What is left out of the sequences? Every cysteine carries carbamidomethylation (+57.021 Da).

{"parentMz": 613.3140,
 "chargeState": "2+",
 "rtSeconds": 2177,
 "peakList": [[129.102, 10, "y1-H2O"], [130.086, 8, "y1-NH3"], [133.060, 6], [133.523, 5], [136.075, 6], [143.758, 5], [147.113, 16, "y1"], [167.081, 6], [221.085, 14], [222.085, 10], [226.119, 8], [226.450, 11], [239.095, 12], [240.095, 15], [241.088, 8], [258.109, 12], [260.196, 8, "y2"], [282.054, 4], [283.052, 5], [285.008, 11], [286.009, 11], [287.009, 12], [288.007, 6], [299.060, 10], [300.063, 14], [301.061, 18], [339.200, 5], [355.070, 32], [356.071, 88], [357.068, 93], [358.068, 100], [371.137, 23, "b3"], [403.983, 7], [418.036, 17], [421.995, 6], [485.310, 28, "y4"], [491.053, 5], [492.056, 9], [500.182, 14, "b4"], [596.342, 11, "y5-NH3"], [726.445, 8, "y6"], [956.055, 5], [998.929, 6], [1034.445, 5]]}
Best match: [Gln->pyro-Glu]-QMQELQPQIK
Certainty: very strong, 99%
PTMs: cyclisation to pyroglutamate on the N-terminus
Theoretical neutral mass: 1224.6173 Da
Precursor error: -3.1 ppm
Share of listed intensity explained: 18%
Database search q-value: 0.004
Neutral mass: 1224.613 Da
Order taken from the database: Q1-Q3, L5-Q6, P7-Q8

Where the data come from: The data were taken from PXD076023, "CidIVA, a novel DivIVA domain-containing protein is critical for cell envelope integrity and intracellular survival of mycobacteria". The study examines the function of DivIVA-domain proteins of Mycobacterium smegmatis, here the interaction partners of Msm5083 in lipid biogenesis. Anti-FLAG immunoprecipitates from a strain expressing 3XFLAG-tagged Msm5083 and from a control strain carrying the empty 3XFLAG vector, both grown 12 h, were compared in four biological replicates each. Sample conditions: organism: Mycobacterium smegmatis; material: cell lysate immunoprecipitate; treatment: anti-FLAG pull-down; time: 12 h growth. Digestion was done with trypsin. Instrument and fragmentation method: orbitrap, HCD.